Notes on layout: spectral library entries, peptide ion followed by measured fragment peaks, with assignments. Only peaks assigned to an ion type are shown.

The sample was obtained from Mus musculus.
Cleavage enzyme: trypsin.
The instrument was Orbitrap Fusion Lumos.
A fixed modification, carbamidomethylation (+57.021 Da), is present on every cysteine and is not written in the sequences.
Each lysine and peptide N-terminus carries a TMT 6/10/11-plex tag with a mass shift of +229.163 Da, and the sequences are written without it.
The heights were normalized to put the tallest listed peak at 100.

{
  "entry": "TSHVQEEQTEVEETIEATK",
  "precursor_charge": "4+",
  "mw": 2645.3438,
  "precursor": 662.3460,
  "mz": [187.145,201.124,213.087,215.140,229.119,230.162,230.171,231.098,239.166,240.098,241.082,243.134,258.110,259.093,278.159,330.167,376.277,387.152,391.722,418.251,456.244,477.324,520.766,527.315,530.351,548.362,555.310,575.791,576.284,584.795,626.313,626.382,635.319,654.379,659.394,677.405,690.835,699.840,740.369,749.374,749.876,782.437,790.488,805.390,813.895,814.396,911.481,1040.524,1168.581,1398.666],
  "rel": [21.5,6.6,24.3,9.3,12.1,6.0,49.0,18.4,7.6,7.1,26.0,8.0,10.3,13.8,10.1,8.6,77.2,12.5,38.0,10.3,51.0,96.0,54.4,10.7,14.5,97.5,50.2,10.3,9.5,76.3,89.8,10.7,36.1,63.4,38.3,100.0,58.2,88.3,6.9,14.2,15.0,39.7,13.4,6.5,11.4,12.5,19.9,31.1,14.6,8.5],
  "assignment": ["int(TI-CO)","int(EV-CO)","int(TE-H2O)","int(TI)","int(EV)","y2-H2O++","intact tag","int(TE)","y2++","int(QE-H2O)","int(EE-H2O)","int(IE)","int(QE)","int(EE)","b3++","int(TEV)","y1","int(QEE)","b5++","b2","b6++","y2","b7++","a3","y3-H2O","y3","b3","b8-H2O++","b8-NH3++","b8++","b9-H2O++","a4","b9++","b4","y4-H2O","y4","b10-H2O++","b10++","b11-H2O++","b11++","b11++ isotope","b5","y5","b12-NH3++","b12++","b12++ isotope","b6","b7","b8","b10"]
}
Match confidence: 0.99

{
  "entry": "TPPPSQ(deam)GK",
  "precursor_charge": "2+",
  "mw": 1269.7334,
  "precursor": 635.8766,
  "mz": [157.098,167.118,185.093,195.113,230.171,282.146,303.224,325.191,331.219,364.712,373.717,376.277,379.199,410.261,411.189,413.238,422.243,428.272,433.298,470.770,508.242,544.331,562.341,626.870,631.363,649.374,728.417,746.427,825.469,843.479,922.522,940.532],
  "rel": [2.1,6.2,3.7,9.2,67.2,2.6,43.5,2.7,56.3,1.4,26.3,8.3,2.5,1.0,4.3,2.4,100.0,1.5,24.5,25.2,3.2,3.7,21.8,1.6,3.1,27.5,2.9,67.7,3.3,70.5,3.0,56.3],
  "assignment": ["int(PS-CO)","int(PP-CO)","int(PS)","int(PP)","intact tag","int(PPS)","a1","y4++","b1","y5-H2O++","y5++","y1","int(PPPS)","b2-H2O","int(PPSQ(deam))","y6-H2O++","y6++","b2","y2","y7++","int(PPPSQ(deam))","y3-H2O","y3","prec-H2O++","y4-H2O","y4","y5-H2O","y5","y6-H2O","y6","y7-H2O","y7"]
}
Match confidence: 0.99

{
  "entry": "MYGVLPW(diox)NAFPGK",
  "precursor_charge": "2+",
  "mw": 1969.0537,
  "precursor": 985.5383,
  "mz": [120.081,136.076,211.145,221.093,230.171,288.135,316.130,320.162,333.120,333.157,333.217,361.212,376.277,404.158,429.214,430.173,433.298,496.281,501.211,512.341,524.276,530.351,543.258,553.302,581.297,648.279,652.371,677.420,680.366,748.457,765.455,793.450,845.477,862.500,1063.542,1080.575,1108.572,1177.621,1194.618,1222.615,1293.651,1294.656],
  "rel": [12.0,2.4,1.2,2.5,90.7,2.6,10.9,2.5,2.2,2.6,20.8,34.7,23.9,2.8,1.2,16.2,8.9,7.6,12.8,2.0,19.2,100.0,1.3,3.9,66.5,1.9,35.4,16.9,50.7,5.8,6.2,28.0,1.1,4.5,2.3,1.8,1.6,4.0,1.1,3.3,1.6,1.7],
  "assignment": ["imm F","imm Y","int(LP)","int(YG)","intact tag","int(PW(diox)-CO)","int(PW(diox))","int(YGV)","int(W(diox)N)","int(NAF)","a1","b1","y1","int(W(diox)NA)","int(LPW(diox))","int(PW(diox)N)","y2","a2","int(PW(diox)NA)","y3-H2O","b2","y3","int(LPW(diox)N)","a3","b3","int(PW(diox)NAF)","a4","y4","b4","y5","a5","b5","y6-NH3","y6","y7-NH3","y7","b7","y8","a8","b8","b9","b9 isotope"]
}
Match confidence: 0.90

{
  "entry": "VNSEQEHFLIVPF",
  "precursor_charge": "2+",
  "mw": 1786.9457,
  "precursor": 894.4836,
  "mz": [120.081,197.129,230.170,233.165,239.114,240.098,249.098,257.140,258.109,261.160,263.139,267.109,285.135,301.244,329.239,398.219,443.282,502.319,512.304,518.257,518.750,527.263,530.314,600.797,631.362,641.347,657.339,659.357,759.421,787.416,888.463,898.448,899.431,916.458,1025.521,1053.516,1172.590,1200.586,1313.669],
  "rel": [8.0,1.6,9.7,1.7,2.6,1.1,2.5,4.0,2.8,3.1,13.6,4.4,2.8,2.4,3.8,1.2,5.2,1.5,1.2,5.6,4.2,84.1,6.0,16.8,4.2,1.1,4.1,21.9,4.2,29.7,14.5,2.3,2.8,100.0,2.9,8.8,1.4,2.0,1.3],
  "assignment": ["imm F","int(VP)","intact tag","int(FL-CO)","int(EH-CO)","int(EQ-H2O)","int(EH-H2O)","int(HF-CO)","int(EQ)","int(FL)","y2","int(EH)","int(HF)","a1","b1","int(HFL)","b2","a3","b3-H2O","b7-H2O++","b7-NH3++","b7++","b3","b8++","a4","b4-H2O","b9++","b4","a5","b5","a6","b6-H2O","b6-NH3","b6","a7","b7","a8","b8","b9"]
}
Match confidence: 0.99